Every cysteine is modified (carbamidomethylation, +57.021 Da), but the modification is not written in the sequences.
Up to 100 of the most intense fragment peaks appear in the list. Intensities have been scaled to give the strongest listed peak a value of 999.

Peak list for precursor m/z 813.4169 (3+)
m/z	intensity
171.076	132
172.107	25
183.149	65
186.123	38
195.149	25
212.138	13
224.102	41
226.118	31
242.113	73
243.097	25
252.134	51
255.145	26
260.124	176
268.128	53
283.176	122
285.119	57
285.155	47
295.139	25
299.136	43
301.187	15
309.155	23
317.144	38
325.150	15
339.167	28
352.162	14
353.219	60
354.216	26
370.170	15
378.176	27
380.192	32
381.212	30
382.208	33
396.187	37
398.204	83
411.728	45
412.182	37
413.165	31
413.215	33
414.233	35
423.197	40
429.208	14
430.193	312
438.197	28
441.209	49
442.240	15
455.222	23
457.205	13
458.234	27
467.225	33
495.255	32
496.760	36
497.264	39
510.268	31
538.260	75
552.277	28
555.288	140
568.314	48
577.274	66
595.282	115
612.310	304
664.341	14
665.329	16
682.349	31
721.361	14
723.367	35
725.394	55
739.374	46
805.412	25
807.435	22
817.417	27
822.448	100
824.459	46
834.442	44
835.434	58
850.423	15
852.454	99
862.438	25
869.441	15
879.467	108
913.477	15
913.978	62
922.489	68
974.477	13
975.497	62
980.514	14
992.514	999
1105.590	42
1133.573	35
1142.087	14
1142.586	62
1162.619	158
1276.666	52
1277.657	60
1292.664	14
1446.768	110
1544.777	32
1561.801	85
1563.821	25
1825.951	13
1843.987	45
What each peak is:
- y10, 992.51
- y6, 612.31
- y12, 1162.62
- y5, 555.29
- internal-P[+15.9949]G, 171.08
- internal-PGK, 283.18
- b8, 595.28
- y15, 1446.77
- y9, 879.47
- y8, 822.45
- y16, 1561.80
- internal-PGKD, 398.20
- y5-17, 538.26
- internal-PGS, 242.11
- y19(2+), 922.49
- b8-18, 577.27
- y10-17, 975.50
- b21(2+), 913.98
- y25(2+), 1142.59
- y7, 725.39
- internal-P[+15.9949]GP, 268.13
- y13, 1276.67
- b3, 252.13
- y4-17, 441.21
- internal-GLN, 285.16
- y8(2+), 411.73
- y11, 1105.59
- internal-PGS-18, 224.10
- y10(2+) iso1, 497.26
- internal-GK, 186.12
- b5, 396.19
- y10(2+), 496.76
- internal-KDGL, 414.23
- y25-18(2+), 1133.57
- b6, 467.23
- y16-17, 1544.78
- internal-GAP, 226.12
- internal-LP[+15.9949]GP, 381.21
- internal-PPGS, 339.17
- y4, 458.23
- b5-18, 378.18
- internal-APGK, 354.22
- y9-17, 862.44
- y8-17, 805.41
- internal-PGKDG, 455.22
- b4, 309.16
- internal-PGSAG, 370.17
- y19-18(2+), 913.48
- internal-GPP[+15.9949]G, 325.15
- b12-18, 974.48
- y19-18, 1825.95
Rank 1: GPPGSAGAPGKDGLNGLP[+15.9949]GPIGPP[+15.9949]GP[+15.9949]R (possible, 40%); else GPPGSAGAPGKDGLNGLP[+15.9949]GPIGP[+15.9949]P[+15.9949]GPR (unlikely, 35%)
The site of the modification is ambiguous.
Neutral mass: 2437.229 Da

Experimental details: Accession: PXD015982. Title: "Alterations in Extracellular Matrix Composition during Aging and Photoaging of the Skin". The sample comes from Homo sapiens. Digested with trypsin. Spectra from LTQ Orbitrap Velos.